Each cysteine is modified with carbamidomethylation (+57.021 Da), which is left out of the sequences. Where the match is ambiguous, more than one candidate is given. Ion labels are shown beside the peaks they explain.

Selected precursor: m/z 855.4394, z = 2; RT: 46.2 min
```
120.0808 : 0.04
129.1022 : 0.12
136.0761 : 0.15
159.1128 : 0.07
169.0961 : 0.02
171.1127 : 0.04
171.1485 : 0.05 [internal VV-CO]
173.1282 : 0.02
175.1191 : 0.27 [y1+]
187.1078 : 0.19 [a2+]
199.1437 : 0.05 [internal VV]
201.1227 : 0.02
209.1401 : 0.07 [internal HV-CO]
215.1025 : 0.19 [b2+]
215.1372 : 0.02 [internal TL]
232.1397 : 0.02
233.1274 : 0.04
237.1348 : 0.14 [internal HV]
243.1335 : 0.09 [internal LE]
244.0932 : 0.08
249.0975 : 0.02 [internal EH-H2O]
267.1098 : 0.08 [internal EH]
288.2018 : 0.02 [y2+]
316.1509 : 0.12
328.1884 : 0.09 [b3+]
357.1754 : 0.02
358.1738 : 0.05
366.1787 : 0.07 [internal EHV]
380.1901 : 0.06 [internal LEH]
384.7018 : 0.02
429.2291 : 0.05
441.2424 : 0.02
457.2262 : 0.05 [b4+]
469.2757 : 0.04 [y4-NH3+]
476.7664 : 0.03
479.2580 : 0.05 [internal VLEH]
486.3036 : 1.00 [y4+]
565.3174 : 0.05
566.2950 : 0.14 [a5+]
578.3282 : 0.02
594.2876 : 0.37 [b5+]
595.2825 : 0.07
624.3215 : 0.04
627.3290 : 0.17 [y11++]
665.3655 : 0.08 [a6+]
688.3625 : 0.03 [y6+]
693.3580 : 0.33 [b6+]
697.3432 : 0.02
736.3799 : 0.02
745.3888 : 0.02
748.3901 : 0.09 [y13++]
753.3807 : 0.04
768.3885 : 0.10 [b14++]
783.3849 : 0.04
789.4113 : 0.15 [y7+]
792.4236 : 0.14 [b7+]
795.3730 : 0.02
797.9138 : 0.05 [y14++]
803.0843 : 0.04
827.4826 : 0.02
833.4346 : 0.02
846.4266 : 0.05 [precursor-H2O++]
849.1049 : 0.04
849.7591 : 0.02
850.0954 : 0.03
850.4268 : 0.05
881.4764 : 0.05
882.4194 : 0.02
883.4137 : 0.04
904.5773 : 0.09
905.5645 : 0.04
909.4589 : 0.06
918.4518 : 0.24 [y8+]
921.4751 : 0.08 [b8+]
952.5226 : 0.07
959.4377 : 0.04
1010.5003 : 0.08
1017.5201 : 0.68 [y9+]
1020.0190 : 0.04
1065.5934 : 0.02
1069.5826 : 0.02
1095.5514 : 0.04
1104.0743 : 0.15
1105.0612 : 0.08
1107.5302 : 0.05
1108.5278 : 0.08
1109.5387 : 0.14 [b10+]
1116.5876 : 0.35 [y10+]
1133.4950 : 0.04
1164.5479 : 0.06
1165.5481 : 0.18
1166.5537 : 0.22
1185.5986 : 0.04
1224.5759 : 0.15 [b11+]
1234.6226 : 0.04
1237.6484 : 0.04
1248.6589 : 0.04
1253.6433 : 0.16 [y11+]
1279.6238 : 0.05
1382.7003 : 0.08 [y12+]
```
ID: DVLEHVVETSDPTLR
Confidence: very strong, 99%
Alternatives: none
Formula: C73H120N20O27
Theoretical neutral mass: 1708.8632 Da
Cleavages seen: 13 of 14
Taxon: Frankia alni

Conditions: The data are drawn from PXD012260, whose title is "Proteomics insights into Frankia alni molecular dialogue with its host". Taxon: Frankia alni ACN14a. The sample: strain: ACN14a. The protein sample was treated with trypsin for digestion. Recorded on Q Exactive.